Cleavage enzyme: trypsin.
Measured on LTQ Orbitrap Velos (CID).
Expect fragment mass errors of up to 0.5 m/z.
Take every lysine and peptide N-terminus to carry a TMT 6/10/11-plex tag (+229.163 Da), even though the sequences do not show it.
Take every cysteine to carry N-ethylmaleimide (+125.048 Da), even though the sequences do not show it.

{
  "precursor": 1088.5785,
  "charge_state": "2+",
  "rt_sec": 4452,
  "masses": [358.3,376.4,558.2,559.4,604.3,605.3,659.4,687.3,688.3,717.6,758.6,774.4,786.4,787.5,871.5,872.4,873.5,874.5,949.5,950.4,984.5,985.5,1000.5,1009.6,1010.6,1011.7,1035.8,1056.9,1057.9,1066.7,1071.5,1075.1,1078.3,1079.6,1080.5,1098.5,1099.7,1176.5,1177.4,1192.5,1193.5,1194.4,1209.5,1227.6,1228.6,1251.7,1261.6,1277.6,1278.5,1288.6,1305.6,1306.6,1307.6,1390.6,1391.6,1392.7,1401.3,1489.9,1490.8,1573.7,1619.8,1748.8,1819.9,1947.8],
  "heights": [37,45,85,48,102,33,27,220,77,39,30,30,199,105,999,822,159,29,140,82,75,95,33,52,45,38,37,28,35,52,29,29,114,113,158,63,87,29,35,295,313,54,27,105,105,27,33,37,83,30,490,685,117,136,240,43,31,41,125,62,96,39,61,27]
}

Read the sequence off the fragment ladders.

The precursor at m/z 1088.5785, charge 2+, has a neutral mass of 2175.142 Da.

y ladder, starting at 19.018 for water plus a proton, read from the C-terminus:
y1 376.4: +357.4 = K(+229.16)
y2 604.3: +227.9 = C(+125.05)
y4 774.4: +170.1 = perhaps A + V, or G + L/I (order unknown)
y5 871.5: +97.1 = P
y6 984.5: +113.0 = L/I
y7 1098.5: +114.0 = N
y8 1227.6: +129.1 = E
y9 1390.6: +163.0 = Y
y10 1489.9: +99.3 = V
What is left from the last y ion to MH+: 686.2 = residues not identified by this step

Take a proton (1.007) as the start and read the b series from the N-terminus:
b 558.2: +557.2 = residues not identified by this step
b 687.3: +129.1 = E
b 786.4: +99.1 = V
b 949.5: +163.1 = Y
b 1192.5: +243.0 = perhaps D + Q, or E + N, or G + W, or R + S (order unknown)
b 1305.6: +113.1 = L/I

These singly charged ions give only part of the sequence: [gap 557.2]EVYENLP[gap 170.1]CK. L = Leu or Ile.

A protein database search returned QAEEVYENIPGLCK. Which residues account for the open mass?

(tmt)-QAE weighs 557.301, for the gap of 557.2.
GL weighs 170.106, for the gap of 170.1.
Calculated mass 2175.129 Da; observed 2175.142 Da.

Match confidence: near certain
Fragment ions:
m/z 376.4: y1
m/z 604.3: y2
m/z 774.4: y4
m/z 871.5: y5
m/z 984.5: y6
m/z 1098.5: y7
m/z 1227.6: y8
m/z 1390.6: y9
m/z 1489.9: y10
m/z 558.2: b3
m/z 687.3: b4
m/z 786.4: b5
m/z 949.5: b6
m/z 1192.5: b8
m/z 1305.6: b9
m/z 1209.5: y8-H2O
m/z 1288.6: b9-NH3
m/z 659.4: a4
m/z 1277.6: a9
m/z 1079.6: prec-H2O^2
m/z 605.3: y2 M+1
m/z 688.3: b4 M+1
m/z 787.5: b5 M+1
m/z 950.4: b6 M+1